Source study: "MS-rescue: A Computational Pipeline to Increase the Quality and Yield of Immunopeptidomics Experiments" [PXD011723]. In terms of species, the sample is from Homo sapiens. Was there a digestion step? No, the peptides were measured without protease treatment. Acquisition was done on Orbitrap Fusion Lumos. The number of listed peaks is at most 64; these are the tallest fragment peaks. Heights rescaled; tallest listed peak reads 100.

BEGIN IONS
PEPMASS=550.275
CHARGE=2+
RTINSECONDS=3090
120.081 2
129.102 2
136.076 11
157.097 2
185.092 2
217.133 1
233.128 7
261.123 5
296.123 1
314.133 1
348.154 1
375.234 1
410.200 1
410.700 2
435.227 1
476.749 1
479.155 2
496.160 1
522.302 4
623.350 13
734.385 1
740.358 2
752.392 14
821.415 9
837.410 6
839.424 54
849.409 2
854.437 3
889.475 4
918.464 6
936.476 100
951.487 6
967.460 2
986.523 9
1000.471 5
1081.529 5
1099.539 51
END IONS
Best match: YPSETFTRV
Reliability: firm
Close rivals: none
Molecular formula: C50H74N12O16; Calculated mass: 1098.5346 Da; Explained intensity: 84%; From protein: Mitotic spindle assembly checkpoint protein MAD2A (MAD2L1, Q13257); Residues: 38-46; Species: Homo sapiens; Order not fixed by the main ion series: T7-V9
Annotated peaks:
* 375.23 = y3
* 522.30 = y4
* 623.35 = y5
* 752.39 = y6
* 839.42 = y7
* 936.48 = y8
* 261.12 = b2
* 348.15 = b3
* 734.39 = y6-H2O
* 821.42 = y7-H2O
* 918.46 = y8-H2O
* 233.13 = a2
* 1099.54 = precursor
* 157.10 = PS-CO internal
* 185.09 = PS internal
* 296.12 = PSE-H2O internal
* 314.13 = PSE internal
* 120.08 = imm F
* 136.08 = imm Y